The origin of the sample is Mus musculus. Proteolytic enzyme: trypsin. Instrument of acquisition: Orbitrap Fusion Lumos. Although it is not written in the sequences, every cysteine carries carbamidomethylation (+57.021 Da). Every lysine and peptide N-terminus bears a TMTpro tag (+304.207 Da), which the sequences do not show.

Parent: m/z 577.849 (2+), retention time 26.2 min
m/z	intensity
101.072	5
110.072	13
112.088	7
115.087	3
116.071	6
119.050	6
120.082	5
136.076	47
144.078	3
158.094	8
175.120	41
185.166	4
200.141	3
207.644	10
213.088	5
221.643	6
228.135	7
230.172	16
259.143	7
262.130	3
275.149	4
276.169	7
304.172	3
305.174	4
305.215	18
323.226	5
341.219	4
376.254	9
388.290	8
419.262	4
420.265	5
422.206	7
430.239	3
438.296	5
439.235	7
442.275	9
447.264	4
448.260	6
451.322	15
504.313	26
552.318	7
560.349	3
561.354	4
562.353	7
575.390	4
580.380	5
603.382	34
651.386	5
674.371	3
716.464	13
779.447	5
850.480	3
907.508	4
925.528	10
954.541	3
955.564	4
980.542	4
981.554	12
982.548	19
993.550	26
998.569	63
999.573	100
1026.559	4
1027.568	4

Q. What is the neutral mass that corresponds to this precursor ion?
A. 1153.683 Da, the result of (m/z minus 1.00728) times 2.

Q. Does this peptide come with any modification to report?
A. None.

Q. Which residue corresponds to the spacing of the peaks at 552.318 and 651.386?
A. Difference 99.068, in line with valine (V) (residue mass 99.068).

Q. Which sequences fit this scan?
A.
- AQVIYTR (confidence 0.99)

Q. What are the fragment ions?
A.
- 175.120: y1+
- 276.169: y2+
- 439.235: y3+
- 552.318: y4+
- 651.386: y5+
- 779.447: y6+
- 376.254: b1+
- 504.313: b2+
- 603.382: b3+
- 716.464: b4+
- 158.094: y1-NH3+
- 259.143: y2-NH3+
- 422.206: y3-NH3+
- 575.390: a3+
- 341.219: int. QVI
- 101.072: Q immonium
- 112.088: R-NH3 immonium
- 136.076: Y immonium
- 305.215: tag ion

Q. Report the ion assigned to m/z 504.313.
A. At m/z 504.313: b2+, corresponding to the first 2 residues (AQ), charge 1+.